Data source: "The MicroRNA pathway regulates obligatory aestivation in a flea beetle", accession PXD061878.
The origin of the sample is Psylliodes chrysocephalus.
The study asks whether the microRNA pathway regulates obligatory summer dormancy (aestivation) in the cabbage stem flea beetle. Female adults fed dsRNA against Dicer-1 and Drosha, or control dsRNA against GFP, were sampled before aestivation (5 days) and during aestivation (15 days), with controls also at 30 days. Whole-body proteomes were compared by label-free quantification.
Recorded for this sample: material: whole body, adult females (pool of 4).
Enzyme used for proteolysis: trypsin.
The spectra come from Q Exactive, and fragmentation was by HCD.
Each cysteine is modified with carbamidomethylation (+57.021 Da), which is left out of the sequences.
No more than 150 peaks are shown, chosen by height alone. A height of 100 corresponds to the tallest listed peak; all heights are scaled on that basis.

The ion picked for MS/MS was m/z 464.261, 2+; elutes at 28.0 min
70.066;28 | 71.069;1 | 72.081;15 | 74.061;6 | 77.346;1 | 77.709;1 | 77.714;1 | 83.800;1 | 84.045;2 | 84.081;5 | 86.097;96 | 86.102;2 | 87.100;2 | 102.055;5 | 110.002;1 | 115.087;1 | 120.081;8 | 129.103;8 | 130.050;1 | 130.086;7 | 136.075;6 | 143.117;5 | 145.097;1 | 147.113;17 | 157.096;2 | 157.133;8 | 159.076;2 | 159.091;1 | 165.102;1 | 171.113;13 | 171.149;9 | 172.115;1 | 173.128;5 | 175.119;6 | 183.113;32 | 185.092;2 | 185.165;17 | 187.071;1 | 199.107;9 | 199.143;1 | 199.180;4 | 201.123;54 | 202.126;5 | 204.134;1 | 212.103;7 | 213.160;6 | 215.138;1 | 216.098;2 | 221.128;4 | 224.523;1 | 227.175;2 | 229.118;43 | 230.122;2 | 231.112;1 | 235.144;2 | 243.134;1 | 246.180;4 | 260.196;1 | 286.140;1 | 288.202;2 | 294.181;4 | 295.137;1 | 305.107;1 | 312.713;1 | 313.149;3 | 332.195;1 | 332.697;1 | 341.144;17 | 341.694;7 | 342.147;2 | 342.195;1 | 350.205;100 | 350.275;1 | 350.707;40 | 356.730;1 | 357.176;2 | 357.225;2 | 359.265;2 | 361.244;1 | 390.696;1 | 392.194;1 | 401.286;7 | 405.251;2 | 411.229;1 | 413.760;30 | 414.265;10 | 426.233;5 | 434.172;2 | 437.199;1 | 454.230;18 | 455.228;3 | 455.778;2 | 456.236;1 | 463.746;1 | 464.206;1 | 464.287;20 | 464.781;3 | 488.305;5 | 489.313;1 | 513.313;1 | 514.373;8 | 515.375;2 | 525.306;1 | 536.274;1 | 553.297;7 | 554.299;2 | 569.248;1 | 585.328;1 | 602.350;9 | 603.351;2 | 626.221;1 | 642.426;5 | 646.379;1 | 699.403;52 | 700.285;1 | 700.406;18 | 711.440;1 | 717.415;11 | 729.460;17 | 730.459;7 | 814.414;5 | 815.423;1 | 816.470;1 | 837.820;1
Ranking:
#1 LDPNEIVK (99%)
Modifications: none | Chemical formula: C41H70N10O14 | Matched intensity: 65% | Cleavages seen: 6 of 7 | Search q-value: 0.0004 | From protein: non-specific serine/threonine protein kinase (PSYICH_LOCUS4557, A0A9P0CR31) | Species: Psylliodes chrysocephalus | Neutral mass: 926.507 Da | Order not shown by the fragments: L1-D2
Matched peaks: 70.066 (immonium P) | 71.069 (immonium P isotope) | 72.081 (immonium V) | 84.045 (immonium E-H2O) | 84.081 (immonium K-NH3) | 86.097 (immonium L/I) | 87.100 (immonium L/I isotope) | 102.055 (immonium E) | 129.103 (y1-H2O) | 130.086 (y1-NH3) | 147.113 (y1) | 185.165 (int(IV-CO)) | 201.123 (a2) | 202.126 (a2 isotope) | 212.103 (int(PN)) | 213.160 (int(IV)) | 215.138 (int(EI-CO)) | 229.118 (b2) | 230.122 (b2 isotope) | 243.134 (int(EI)) | 246.180 (y2) | 341.144 (int(PNE)) | 341.694 (y6-NH3++) | 342.147 (int(PNE) isotope) | 342.195 (y6-NH3++ isotope) | 350.205 (y6++) | 350.707 (y6++ isotope) | 357.176 (int(NEI)) | 359.265 (y3) | 454.230 (int(PNEI)) | 488.305 (y4) | 489.313 (y4 isotope) | 553.297 (int(PNEIV)) | 554.299 (int(PNEIV) isotope) | 585.328 (y5-NH3) | 602.350 (y5) | 603.351 (y5 isotope) | 699.403 (y6) | 700.406 (y6 isotope)